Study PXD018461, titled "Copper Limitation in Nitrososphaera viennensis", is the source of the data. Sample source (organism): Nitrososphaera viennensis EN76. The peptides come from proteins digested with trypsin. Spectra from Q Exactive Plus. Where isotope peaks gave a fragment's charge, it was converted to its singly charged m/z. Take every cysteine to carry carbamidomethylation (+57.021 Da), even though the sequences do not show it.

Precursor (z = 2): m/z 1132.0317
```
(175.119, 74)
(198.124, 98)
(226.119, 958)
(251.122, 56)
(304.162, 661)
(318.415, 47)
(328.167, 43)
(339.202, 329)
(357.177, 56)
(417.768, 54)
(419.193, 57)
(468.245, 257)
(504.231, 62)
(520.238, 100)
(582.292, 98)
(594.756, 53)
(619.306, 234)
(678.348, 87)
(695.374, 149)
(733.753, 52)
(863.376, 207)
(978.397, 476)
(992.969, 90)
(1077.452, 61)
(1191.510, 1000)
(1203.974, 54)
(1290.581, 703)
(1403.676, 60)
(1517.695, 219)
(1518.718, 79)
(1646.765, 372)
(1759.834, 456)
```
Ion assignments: 175.119 y1, 304.162 y2, 419.193 y3, 520.238 y4, 619.306 y5, 863.376 y7, 978.397 y8, 1077.452 y9, 1191.510 y10, 1290.581 y11, 1403.676 y12, 1517.695 y13, 1646.765 y14, 1759.834 y15, 992.969 y17^2, 504.231 b4, 251.122 a2, 198.124 int PQ-28, 226.119 int PQ, 339.202 int PQL, 357.177 int LEN, 468.245 int PQLE, 582.292 int PQLEN, 695.374 int PQLENL
ID: MFPQLENLVNVDEDVTDER
Est. probability: 99%
Other contenders: none in contention
Modified residues: none; Chemical formula: C96H151N25O36S; Share of listed intensity explained: 94%; Bond coverage: 15 of 18; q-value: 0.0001; From protein: Probable tRNA pseudouridine synthase B (truB, A0A060HG65); Observed mass: 2262.049 Da